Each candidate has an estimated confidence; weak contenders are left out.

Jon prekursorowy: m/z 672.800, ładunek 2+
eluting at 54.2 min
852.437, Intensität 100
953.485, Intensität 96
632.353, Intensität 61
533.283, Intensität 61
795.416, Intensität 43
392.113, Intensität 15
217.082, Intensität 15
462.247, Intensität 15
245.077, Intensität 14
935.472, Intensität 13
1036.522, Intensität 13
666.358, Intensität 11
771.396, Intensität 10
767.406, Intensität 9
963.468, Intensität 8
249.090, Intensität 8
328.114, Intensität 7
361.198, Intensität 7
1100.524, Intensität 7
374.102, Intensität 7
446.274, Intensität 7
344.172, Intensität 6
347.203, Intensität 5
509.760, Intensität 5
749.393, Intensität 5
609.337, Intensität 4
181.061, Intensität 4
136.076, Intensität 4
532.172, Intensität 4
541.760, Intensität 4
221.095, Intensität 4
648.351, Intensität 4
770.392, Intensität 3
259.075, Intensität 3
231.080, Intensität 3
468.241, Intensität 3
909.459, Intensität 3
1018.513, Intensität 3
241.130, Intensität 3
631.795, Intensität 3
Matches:
1. DEM(ox)TGYVATRW [99%]
Modified residues: oxidation on M3; Calculated monoisotopic mass: 1343.5816 Da; Share of listed intensity explained: 85%; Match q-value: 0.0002; From protein: Mitogen-activated protein kinase 14 (MAPK14, Q16539); Organism: Homo sapiens; Observed mass: 1343.585 Da
Fragment matches:
ion	m/z
y(2)	361.198
y(3)	462.247
y(4)	533.283
y(5)	632.353
y(6)	795.416
y(7)	852.437
y(8)	953.485
y(9)	1100.524
b(2)	245.077
b(3)	392.113
y(2)-NH3	344.172
y(8)-H2O	935.472
y(8)-H2O 2+	468.241
y(9)-CH4SO	1036.522
y(9)-H2O 2+	541.760
b(3)-CH4SO	328.114
b(3)-H2O	374.102
b(5)-H2O	532.172
a(2)	217.082
int(M(ox)T-CO)	221.095
int(M(ox)T-H2O)	231.080
int(M(ox)T)	249.090
Imm-Y	136.076

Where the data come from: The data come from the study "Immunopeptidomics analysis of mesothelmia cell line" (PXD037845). The sample analysed here came from Homo sapiens. The samples were not digested with a protease. Spectra were acquired on Orbitrap Fusion.